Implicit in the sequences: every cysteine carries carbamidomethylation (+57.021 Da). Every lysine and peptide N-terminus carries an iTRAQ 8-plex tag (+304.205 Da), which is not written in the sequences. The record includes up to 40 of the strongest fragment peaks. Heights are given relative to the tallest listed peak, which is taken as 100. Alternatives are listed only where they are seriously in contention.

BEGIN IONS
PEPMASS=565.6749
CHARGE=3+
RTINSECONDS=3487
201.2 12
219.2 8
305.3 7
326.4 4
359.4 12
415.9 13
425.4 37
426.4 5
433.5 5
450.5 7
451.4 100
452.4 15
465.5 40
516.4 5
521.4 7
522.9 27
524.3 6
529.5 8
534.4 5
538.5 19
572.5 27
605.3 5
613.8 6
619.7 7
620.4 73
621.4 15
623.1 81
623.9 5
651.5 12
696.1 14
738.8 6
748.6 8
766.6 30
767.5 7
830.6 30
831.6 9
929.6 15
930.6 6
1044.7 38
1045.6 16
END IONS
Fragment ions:
451.4 y1 +K
651.5 y3 +VT
326.4 y3++
766.6 y4 +D
538.5 y7++ +PLV
521.4 b2 +SE
620.4 b3 +V
359.4 b4++ +P
830.6 b5 +L
415.9 b5++
929.6 b6 +V
465.5 b6++
1044.7 b7 +D
522.9 b7++
572.5 b8++ +V
623.1 b9++ +T
534.4 y2-H2O
748.6 y4-H2O
529.5 y7-H2O++
452.4 y1 iso1
621.4 b3 iso1
767.5 y4 iso1
831.6 b5 iso1
930.6 b6 iso1
1045.6 b7 iso1
Sequence: SEVPLVDVTK [almost certain]
Theoretical neutral mass: 1694.0076 Da
Bonds covered: 8 of 9
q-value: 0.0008
From protein: Unconventional myosin-Ib (Myo1b, Q05096)
Measured neutral mass: 1694.003 Da
Residues whose order the peaks leave open: S1-E2

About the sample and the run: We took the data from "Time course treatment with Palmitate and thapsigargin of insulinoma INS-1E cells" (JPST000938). Organism: Rattus rattus. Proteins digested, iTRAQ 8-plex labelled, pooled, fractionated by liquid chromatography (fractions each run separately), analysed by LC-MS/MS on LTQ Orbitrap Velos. The sample: material: INS-1E insulinoma cells; strain: INS-1E. Protease: trypsin. Fragmentation: CID; instrument: LTQ Orbitrap Velos. Expect fragment mass errors of up to 0.5 m/z.